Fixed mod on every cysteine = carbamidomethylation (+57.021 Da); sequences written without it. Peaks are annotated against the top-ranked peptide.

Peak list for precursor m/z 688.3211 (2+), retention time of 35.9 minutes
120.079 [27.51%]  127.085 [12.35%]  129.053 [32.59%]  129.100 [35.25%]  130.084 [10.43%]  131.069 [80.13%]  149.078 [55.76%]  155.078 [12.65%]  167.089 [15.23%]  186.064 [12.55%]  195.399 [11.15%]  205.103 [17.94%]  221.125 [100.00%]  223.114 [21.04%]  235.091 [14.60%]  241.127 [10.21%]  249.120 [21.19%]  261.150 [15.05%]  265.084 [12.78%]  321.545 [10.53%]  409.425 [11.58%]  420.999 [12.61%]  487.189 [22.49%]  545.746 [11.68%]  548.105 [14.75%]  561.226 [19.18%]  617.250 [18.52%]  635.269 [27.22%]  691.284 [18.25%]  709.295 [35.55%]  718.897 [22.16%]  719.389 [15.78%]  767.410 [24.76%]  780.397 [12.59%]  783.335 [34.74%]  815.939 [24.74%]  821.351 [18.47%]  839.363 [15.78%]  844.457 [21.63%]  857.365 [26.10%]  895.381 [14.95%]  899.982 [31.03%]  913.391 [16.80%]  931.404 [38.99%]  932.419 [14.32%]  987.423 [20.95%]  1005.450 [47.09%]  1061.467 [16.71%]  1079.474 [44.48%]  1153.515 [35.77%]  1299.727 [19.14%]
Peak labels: y7+ = 895.381; y1-H2O+ = 129.100; y1-NH3+ = 130.084
First choice: KPTPGICDEACK (prob. 60%); or another sequence or form (prob. 40%)
Measured neutral mass: 1374.628 Da

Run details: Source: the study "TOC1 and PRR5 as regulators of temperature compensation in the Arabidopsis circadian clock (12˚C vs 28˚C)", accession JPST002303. The biological source of the sample is Arabidopsis thaliana. Proteins were subjected to digestion with trypsin. These are HCD spectra acquired on Orbitrap Exploris 480.